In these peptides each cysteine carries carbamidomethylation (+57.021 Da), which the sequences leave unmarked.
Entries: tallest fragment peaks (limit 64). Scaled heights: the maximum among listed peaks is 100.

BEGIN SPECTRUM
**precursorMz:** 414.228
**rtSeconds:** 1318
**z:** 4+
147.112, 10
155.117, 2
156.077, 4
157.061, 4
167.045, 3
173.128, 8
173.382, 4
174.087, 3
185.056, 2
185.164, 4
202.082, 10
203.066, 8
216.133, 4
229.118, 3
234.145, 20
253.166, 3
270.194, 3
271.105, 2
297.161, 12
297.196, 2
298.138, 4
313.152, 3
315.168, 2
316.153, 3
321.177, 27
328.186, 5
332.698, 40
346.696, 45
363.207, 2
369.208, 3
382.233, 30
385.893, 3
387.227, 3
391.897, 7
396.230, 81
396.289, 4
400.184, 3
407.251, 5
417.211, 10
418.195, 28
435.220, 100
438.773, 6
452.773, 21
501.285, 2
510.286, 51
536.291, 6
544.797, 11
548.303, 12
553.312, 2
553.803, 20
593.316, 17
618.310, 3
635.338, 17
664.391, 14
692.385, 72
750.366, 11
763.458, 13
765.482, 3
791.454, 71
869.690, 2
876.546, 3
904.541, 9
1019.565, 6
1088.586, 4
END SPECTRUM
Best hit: LRHEGVVIDSINSSK
Estimated confidence: 99%
Modifications: none; Bond coverage: 13 of 14; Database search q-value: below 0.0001; Source protein: FtsX-like permease family protein (FEAC_14960, A0A0D8FUV1); Species: Ferrimicrobium acidiphilum; Order not shown by the fragments: L1-R2
Marked peaks: {"y1": 147.11, "y2": 234.15, "y3": 321.18, "y4": 435.22, "y5": 548.30, "y6": 635.34, "y7": 750.37, "b2": 270.19, "b3": 407.25, "b4": 536.29, "b5": 593.32, "b5²⁺": 297.16, "b6": 692.39, "b6²⁺": 346.70, "b7": 791.45, "b7²⁺": 396.23, "b8": 904.54, "b8²⁺": 452.77, "b9": 1019.57, "b9²⁺": 510.29, "b10²⁺": 553.80, "y2-H2O": 216.13, "y4-H2O": 417.21, "y4-NH3": 418.20, "y6-NH3": 618.31, "b2-NH3": 253.17, "b7-H2O²⁺": 387.23, "b9-H2O²⁺": 501.29, "b10-H2O": 1088.59, "b10-H2O²⁺": 544.80, "a6": 664.39, "a7": 763.46, "a8": 876.55, "internal NS-CO": 174.09, "internal DS-H2O": 185.06, "internal NS": 202.08, "internal DS": 203.07, "internal ID": 229.12, "internal IDS-H2O": 298.14, "internal SIN": 315.17, "internal IDS": 316.15, "internal VID": 328.19}

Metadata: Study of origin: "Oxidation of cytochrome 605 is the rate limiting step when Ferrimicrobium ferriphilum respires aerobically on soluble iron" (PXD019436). Sample source (organism): Ferrimicrobium acidiphilum DSM 19497. Recorded for this sample: strain: DSM 19497; material: cells. Proteins were proteolysed with trypsin. For these measurements the instrument was Orbitrap Fusion and fragmentation was done by HCD.